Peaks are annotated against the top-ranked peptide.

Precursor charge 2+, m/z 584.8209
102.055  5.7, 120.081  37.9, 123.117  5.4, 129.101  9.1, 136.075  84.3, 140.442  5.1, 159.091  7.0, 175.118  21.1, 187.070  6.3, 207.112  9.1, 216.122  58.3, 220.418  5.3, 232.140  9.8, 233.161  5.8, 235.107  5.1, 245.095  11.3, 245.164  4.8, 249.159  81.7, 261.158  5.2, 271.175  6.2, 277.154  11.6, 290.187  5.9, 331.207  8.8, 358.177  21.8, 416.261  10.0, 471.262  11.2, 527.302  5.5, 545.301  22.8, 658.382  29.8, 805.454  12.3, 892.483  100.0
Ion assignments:
| m/z | ion |
|---|---|
| 175.118 | y(1) |
| 232.140 | y(2) |
| 416.261 | y(4) |
| 545.301 | y(5) |
| 658.382 | y(6) |
| 805.454 | y(7) |
| 892.483 | y(8) |
| 277.154 | b(2) |
| 249.159 | a(2) |
| 207.112 | internal-SF-CO |
| 235.107 | internal-SF |
| 261.158 | internal-FL |
| 102.055 | Imm-E |
| 120.081 | Imm-F |
| 136.075 | Imm-Y |
Proposed sequence: YLSFLEAIGR
Assignment confidence: 0.99
PTMs: none
Theoretical neutral mass: 1167.6288 Da
Precursor mass error: -1.3 ppm
Intensity explained: 72%
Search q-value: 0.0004
Protein: Dynein heavy chain, cytoplasmic (dhcA, P34036)
Location: 429-438

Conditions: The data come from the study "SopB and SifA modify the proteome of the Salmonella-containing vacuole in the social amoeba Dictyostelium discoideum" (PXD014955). The study's record names Dictyostelium discoideum and Salmonella enterica subsp. enterica serovar Typhimurium str. 14028S. The sample: fraction: gel slice 3. Digestion enzyme: trypsin. Note that the data were acquired on Q Exactive with HCD fragmentation.